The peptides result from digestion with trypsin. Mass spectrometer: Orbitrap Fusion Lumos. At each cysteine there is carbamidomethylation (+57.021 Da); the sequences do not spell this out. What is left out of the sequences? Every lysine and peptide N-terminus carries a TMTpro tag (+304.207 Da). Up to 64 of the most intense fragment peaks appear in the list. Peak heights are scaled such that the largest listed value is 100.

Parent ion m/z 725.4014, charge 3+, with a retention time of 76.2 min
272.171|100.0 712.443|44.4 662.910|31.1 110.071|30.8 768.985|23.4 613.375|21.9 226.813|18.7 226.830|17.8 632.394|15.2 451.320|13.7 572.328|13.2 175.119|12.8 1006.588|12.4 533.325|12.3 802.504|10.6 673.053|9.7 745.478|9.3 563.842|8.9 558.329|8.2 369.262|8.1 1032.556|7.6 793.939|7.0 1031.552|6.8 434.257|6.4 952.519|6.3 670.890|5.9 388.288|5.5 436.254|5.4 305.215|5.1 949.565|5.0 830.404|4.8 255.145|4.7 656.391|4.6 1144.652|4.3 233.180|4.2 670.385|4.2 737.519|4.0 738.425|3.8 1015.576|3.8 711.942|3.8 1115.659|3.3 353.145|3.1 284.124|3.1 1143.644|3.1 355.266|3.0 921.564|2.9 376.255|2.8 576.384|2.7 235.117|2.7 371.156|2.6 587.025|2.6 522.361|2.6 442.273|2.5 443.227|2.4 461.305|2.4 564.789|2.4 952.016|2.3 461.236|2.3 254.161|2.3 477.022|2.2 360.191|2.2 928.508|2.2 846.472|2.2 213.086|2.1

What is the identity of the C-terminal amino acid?
R, arginine.

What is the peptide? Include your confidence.
EVVIGFGHPVYTIADPR - very high, 99%

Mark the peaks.
175.119: y1, 272.171: y2, 1031.552: y9, 434.257: b1, 533.325: b2, 632.394: b3, 745.478: b4, 802.504: b5, 949.565: b6, 1006.588: b7, 1143.644: b8, 572.328: b8^2+, 670.385: b10^2+, 952.016: b15^2+, 254.161: y2-18, 255.145: y2-17, 1115.659: a8, 213.086: int. DP, 235.117: int. HP, 284.124: int. ADP, 360.191: int. PVY, 461.236: int. PVYT, 110.071: imm(H), 305.215: whole tag, 670.890: b10^2+ isotope, 1032.556: y9 isotope, 1144.652: b8 isotope

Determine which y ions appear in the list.
y1, y2 and y9.